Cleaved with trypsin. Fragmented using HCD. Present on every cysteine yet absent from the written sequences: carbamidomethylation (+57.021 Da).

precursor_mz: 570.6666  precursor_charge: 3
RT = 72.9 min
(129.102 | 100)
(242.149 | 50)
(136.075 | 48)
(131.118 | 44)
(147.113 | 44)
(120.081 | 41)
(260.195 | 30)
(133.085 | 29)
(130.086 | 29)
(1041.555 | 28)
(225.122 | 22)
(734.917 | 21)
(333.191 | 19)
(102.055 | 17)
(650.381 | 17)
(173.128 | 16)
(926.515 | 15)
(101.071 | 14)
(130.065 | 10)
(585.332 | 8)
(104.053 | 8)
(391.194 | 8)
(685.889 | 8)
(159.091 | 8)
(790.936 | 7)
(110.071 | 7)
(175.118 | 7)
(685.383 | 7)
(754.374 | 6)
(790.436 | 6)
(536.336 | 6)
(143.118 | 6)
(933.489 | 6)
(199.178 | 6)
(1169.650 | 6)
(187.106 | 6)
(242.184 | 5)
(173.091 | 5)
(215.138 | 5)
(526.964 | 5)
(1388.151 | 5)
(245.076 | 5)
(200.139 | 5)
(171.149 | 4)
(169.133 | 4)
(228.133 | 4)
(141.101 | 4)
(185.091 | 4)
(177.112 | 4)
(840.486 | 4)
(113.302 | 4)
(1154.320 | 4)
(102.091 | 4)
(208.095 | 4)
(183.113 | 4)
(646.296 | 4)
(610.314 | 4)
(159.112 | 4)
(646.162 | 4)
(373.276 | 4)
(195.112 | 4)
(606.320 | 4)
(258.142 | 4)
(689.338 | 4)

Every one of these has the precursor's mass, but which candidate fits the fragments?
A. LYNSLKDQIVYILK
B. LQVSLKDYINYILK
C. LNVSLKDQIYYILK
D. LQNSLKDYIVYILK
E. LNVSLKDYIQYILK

Option B.

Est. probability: 99%
Annotated peaks: y1-18 = 129.102, b2 = 242.149, immonium Y = 136.075, y1 = 147.113, y2 = 260.195, y1-17 = 130.086, y8 = 1041.555, b2-17 = 225.122, y12^2 = 734.917, y5 = 650.381, y7 = 926.515, immonium Q = 101.071, y9^2 = 585.332, YIN internal = 391.194, y11^2 13C = 685.889, y13-17^2 13C = 790.936, y11^2 = 685.383, y13-17^2 = 790.436, y4 = 536.336, y9 = 1169.650, y2-18 = 242.184, y3 = 373.276